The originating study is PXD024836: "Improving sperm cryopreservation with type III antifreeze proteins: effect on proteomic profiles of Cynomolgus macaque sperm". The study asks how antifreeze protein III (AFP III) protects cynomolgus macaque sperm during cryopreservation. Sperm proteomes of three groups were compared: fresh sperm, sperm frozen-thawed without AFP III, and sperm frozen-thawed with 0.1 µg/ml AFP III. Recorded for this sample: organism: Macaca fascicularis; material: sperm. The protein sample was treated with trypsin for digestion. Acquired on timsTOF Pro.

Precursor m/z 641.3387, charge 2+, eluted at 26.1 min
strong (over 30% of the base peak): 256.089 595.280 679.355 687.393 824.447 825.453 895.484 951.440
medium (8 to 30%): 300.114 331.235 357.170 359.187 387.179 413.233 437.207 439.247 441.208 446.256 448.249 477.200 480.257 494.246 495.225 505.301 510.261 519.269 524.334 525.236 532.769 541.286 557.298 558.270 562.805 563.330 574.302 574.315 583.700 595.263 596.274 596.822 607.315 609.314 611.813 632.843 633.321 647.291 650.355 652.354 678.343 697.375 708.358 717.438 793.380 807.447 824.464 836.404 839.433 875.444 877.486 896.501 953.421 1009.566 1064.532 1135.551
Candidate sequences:
1) ASDLAHLQDLAK (prob. 99%)
Elemental formula: C55H92N16O19 | Calculated mass: 1280.6725 Da | Precursor error: -7.5 ppm | Backbone bonds with an ion: 8 of 11 | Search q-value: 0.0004
Marked peaks: 895.48: y8 | 951.44: b9 | 256.09: b3-18 | 687.39: y6 | 595.28: b6 | 557.30: y5-17 | 824.46: y7 | 446.26: y4 | 387.18: b4 | 836.40: b8 | 708.36: b7 | 574.32: y5 | 1064.53: b10 | 596.82: y11-18^2 | 331.24: y3 | 359.19: a4 | 439.25: y8-18^2 | 532.77: b10^2 | 1135.55: b11 | 877.49: y8-18 | 807.45: y7-17 | 448.25: y8^2